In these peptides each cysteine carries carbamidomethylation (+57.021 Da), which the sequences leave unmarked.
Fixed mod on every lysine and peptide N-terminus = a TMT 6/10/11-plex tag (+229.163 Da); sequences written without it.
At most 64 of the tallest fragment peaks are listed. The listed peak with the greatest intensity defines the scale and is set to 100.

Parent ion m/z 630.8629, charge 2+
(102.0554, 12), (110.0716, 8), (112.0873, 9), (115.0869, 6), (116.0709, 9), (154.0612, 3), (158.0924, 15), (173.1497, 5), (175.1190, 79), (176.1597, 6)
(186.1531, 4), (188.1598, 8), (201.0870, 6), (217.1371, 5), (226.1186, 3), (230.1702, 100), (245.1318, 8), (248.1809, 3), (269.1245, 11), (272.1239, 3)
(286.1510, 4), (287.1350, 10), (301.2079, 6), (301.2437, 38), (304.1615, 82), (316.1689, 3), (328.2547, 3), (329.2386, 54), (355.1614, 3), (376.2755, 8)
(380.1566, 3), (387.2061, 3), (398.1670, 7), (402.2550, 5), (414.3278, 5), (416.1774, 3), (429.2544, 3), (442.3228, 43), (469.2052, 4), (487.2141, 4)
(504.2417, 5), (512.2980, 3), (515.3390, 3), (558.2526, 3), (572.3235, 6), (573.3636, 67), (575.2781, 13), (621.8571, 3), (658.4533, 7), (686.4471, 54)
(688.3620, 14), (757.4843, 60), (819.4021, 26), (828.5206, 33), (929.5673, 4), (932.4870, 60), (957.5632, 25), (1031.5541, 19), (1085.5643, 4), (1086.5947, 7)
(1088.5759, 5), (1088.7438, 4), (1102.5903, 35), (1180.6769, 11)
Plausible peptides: {"VLMIAAEER": "firm, 99%"}
Error: +0.2 ppm; Matched intensity: 81%; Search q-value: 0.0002; Order not fixed by the main ion series: none
Assigned peaks: 102.0554 (immonium E) | 112.0873 (immonium R-NH3) | 158.0924 (y1-NH3) | 175.1190 (y1) | 201.0870 (int(AE)) | 217.1371 (int(LM-CO)) | 230.1702 (tag ion) | 245.1318 (int(LM)) | 272.1239 (int(AAE)) | 286.1510 (y2-H2O) | 287.1350 (y2-NH3) | 301.2437 (a1) | 304.1615 (y2) | 316.1689 (int(MIA)) | 329.2386 (b1) | 387.2061 (int(MIAA)) | 414.3278 (a2) | 416.1774 (y3-NH3) | 429.2544 (int(LMIA)) | 442.3228 (b2) | 487.2141 (y4-NH3) | 504.2417 (y4) | 558.2526 (y5-NH3) | 573.3636 (b3) | 575.2781 (y5) | 621.8571 (precursor-H2O^2) | 658.4533 (a4) | 686.4471 (b4) | 688.3620 (y6) | 757.4843 (b5) | 819.4021 (y7) | 828.5206 (b6) | 929.5673 (a7) | 932.4870 (y8) | 957.5632 (b7)

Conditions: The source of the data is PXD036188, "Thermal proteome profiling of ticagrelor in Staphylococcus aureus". The sample was obtained from Staphylococcus aureus. Sample details: tmt mix: ticagrelor doses and temperatures (2D thermal proteome profiling). The peptides result from digestion with trypsin. For these measurements the instrument was Q Exactive.